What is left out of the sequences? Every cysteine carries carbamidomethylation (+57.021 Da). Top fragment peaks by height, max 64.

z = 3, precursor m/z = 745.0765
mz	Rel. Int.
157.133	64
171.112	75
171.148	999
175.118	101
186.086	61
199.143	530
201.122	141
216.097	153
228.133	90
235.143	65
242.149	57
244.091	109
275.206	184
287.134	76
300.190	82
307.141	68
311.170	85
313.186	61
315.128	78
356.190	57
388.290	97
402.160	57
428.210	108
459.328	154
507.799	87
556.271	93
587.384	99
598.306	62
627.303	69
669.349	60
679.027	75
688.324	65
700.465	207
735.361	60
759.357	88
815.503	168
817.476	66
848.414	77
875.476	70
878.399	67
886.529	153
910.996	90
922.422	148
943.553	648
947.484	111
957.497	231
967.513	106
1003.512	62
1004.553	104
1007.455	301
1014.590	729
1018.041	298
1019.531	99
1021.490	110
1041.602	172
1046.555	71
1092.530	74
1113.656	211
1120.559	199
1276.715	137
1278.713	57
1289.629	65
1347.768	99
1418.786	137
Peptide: no confident match

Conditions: Digestion: trypsin. Instrument: Q Exactive.